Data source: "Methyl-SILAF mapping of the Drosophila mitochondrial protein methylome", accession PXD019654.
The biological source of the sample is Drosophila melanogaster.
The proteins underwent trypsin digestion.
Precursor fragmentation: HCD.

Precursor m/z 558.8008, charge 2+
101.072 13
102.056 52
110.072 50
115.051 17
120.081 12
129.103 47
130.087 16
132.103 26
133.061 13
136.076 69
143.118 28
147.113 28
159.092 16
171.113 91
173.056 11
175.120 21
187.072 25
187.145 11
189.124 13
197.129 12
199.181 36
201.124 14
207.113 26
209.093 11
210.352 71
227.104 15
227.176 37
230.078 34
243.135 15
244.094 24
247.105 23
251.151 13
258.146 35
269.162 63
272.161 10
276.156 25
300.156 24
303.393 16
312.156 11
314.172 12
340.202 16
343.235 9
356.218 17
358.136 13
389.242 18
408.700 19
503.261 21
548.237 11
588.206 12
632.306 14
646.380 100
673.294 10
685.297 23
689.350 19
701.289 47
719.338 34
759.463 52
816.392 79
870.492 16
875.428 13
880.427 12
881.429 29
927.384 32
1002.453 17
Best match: GGDQLSGLIEK 99%
Precursor error: +4.3 ppm | Share of listed intensity explained: 28% | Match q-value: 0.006 | Source protein: LD18447p (mRF1, Q9VK20) | Taxon: Drosophila melanogaster | Observed mass: 1115.587 Da | Order taken from the database: S6-L8
Explained peaks:
m/z 147.113: y1
m/z 276.156: y2
m/z 389.242: y3
m/z 646.380: y6
m/z 759.463: y7
m/z 115.051: b2
m/z 230.078: b3
m/z 358.136: b4
m/z 129.103: y1-H2O
m/z 130.087: y1-NH3
m/z 258.146: y2-H2O
m/z 870.492: y8-NH3
m/z 356.218: int(LIE)
m/z 101.072: imm(Q)
m/z 102.056: imm(E)